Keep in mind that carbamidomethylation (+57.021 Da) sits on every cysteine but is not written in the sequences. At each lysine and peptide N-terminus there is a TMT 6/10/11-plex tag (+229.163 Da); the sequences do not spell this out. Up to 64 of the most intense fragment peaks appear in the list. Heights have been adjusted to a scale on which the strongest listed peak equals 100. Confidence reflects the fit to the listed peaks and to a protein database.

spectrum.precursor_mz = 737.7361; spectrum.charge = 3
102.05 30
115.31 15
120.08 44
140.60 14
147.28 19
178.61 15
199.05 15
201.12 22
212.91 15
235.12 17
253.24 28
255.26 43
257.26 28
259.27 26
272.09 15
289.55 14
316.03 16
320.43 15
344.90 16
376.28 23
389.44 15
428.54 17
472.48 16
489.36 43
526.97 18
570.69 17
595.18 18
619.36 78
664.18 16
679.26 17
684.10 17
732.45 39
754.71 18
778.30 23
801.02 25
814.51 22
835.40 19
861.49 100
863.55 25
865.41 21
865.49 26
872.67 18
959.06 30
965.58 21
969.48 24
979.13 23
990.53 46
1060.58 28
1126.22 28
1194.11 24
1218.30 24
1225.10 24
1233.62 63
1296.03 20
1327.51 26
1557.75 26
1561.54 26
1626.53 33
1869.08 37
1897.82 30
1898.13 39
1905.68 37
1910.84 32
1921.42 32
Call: LFELEEQDLFNDLK
Match confidence: 0.99
Other possibilities: none
Mods: only the fixed ones | Elemental formula: C96[13C]8H161N19[15N]2O31 | Backbone bonds with an ion: 8 of 13 | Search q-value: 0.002 | Neutral mass: 2210.186 Da | Residues the ladder does not order: L1-E3, Q7-D8, F10-D12
Explained peaks: b5 = 861.49, b3 = 619.36, b8 = 1233.62, b6 = 990.53, imm(F) = 120.08, y2 = 489.36, b4 = 732.45, imm(E) = 102.05, y5 = 865.49, y1 = 376.28

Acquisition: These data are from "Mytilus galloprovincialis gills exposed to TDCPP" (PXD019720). Biological source: Mytilus galloprovincialis. Digestion enzyme: trypsin. Acquired on LTQ Orbitrap Elite.